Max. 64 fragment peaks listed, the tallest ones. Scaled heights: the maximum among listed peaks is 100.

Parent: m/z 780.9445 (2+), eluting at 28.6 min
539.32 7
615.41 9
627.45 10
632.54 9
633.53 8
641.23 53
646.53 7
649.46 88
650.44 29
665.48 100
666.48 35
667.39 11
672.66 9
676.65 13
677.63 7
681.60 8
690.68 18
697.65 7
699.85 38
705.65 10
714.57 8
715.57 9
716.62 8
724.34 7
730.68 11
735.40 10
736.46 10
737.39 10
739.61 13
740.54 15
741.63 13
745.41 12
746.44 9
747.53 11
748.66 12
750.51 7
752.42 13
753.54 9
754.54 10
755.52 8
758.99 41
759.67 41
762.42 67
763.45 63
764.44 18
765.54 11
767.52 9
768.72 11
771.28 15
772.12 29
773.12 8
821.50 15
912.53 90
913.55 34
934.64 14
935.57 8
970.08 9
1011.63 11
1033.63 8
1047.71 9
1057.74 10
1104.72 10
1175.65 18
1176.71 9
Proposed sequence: TQRAAVIGDVIRVY 99%
Molecular formula: C69H117N21O20
Calculated mass: 1559.8784 Da
Error: -2.5 ppm
Share of listed intensity explained: 35%
Backbone bonds with an ion: 9 of 13
Taxon: Homo sapiens
Neutral mass: 1559.874 Da
Matched peaks: y5 649.46 | y6 764.44 | y7 821.50 | y8 934.64 | y9 1033.63 | y10 1104.72 | y11 1175.65 | y13²⁺ 730.68 | b6 627.45 | b7 740.54 | b9 912.53 | b10 1011.63 | p-H2O²⁺ 772.12 | y5 13C 650.44 | y6 13C 765.54 | b9 13C 913.55 | y8 13C 935.57 | y11 13C 1176.71

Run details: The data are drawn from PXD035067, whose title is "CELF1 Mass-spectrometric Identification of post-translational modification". The sample was sourced from Homo sapiens. Conditions of this sample: strain: MCF-10A; material: cells, GFP-CELF1 immunoprecipitate gel band; genotype: overexpression of GFP-tagged wild-type CELF1; extract: chymotrypsin digest. Digestion enzyme: chymotrypsin. Which instrument and fragmentation? Orbitrap Fusion Lumos and CID. Expect fragment mass errors of up to 0.5 m/z.